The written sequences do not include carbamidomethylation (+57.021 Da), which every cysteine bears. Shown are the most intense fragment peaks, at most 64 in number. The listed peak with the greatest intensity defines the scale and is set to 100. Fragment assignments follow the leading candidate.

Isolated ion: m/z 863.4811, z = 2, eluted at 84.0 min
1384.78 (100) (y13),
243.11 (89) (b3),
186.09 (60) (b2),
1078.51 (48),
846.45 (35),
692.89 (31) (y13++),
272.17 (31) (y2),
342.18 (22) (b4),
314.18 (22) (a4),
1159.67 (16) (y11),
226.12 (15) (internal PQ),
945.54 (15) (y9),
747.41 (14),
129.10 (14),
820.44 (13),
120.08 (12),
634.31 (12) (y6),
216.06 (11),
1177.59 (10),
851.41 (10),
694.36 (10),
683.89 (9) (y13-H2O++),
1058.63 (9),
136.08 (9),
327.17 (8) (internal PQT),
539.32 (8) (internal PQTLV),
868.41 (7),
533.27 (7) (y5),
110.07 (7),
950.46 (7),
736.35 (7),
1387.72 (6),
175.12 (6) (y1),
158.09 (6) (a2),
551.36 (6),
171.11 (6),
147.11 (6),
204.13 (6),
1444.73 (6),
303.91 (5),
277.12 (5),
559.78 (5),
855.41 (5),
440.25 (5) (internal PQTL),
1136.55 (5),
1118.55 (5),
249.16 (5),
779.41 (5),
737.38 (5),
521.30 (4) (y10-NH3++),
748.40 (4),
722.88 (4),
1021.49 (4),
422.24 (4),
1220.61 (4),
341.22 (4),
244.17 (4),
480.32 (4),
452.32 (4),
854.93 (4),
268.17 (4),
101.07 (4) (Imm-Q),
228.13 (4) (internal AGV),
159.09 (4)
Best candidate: NAGVPQTLVVITSSSPR [secure]
Calculated mass: 1724.9421 Da
Precursor error: +3.2 ppm
Matched intensity: 58%
Species: Mus musculus
Measured neutral mass: 1724.948 Da

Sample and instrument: Source organism: Mus musculus. The sample: genotype: wild type; health: healthy. Proteolysis was carried out with trypsin. The measurements used Q Exactive HF-X as the mass spectrometer and HCD for fragmentation.